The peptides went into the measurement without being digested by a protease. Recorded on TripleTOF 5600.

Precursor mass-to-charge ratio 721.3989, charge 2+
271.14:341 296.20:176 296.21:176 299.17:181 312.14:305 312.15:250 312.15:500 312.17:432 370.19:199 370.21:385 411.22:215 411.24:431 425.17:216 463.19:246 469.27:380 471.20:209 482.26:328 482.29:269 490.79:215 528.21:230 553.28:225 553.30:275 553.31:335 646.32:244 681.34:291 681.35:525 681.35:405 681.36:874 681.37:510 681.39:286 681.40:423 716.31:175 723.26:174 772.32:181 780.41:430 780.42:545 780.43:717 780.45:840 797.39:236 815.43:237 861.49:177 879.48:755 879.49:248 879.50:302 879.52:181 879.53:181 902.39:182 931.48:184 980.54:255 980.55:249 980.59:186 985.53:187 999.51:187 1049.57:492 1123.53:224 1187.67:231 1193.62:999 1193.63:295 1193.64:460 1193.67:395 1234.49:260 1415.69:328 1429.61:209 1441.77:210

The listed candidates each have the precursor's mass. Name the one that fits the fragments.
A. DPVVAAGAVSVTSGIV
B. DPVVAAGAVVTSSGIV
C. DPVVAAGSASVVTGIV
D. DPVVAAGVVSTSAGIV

Candidate B.

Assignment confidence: secure, 99%
Peak annotations: 271.14 -> int. AAGA | 299.17 -> int. VAAG | 312.15 -> b3 | 411.22 -> b4 | 482.26 -> b5 | 553.30 -> b6 | 681.35 -> b8 | 780.42 -> b9 | 861.49 -> b10-H2O | 879.49 -> b10 | 980.54 -> b11 | 1049.57 -> b12-H2O | 1193.62 -> b14-H2O